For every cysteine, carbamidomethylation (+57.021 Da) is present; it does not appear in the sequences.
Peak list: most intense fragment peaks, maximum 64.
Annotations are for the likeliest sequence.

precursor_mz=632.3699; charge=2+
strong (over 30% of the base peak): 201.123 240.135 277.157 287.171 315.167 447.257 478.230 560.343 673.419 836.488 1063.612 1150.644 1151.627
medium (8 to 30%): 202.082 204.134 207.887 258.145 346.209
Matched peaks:
1150.644 y11
447.257 y4
836.488 y7
201.123 b2
315.167 b4
673.419 y6
1063.612 y10
560.343 y5
287.171 a4
277.157 internal LY
240.135 b3-H2O
346.209 y3
258.145 b3
202.082 internal SGG
Likeliest peptide: LSGGLYIITAQK
Confidence: high, 99%
Could also be: none
Elemental formula: C58H98N14O17 | Theoretical neutral mass: 1262.7234 Da | Precursor error: +1.4 ppm | Explained intensity: 87% | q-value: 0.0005 | Measured neutral mass: 1262.725 Da

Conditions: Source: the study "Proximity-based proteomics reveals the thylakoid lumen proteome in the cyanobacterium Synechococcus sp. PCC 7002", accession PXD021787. Organisms in this study: Synechococcus sp. and Picosynechococcus sp. PCC 7002. Sample details: strain: PCC 7002; material: cells; medium: A+ medium, 37 °C, continuous light; treatment: biotin-phenol 2.5 mM 30 min then H2O2 10 mM 1 min (APEX2 labelling); extract: streptavidin enrichment of biotinylated proteins, on-bead trypsin digest. Proteolytic enzyme: trypsin. The instrument was Q Exactive HF-X. Where isotope peaks gave a fragment's charge, it was converted to its singly charged m/z.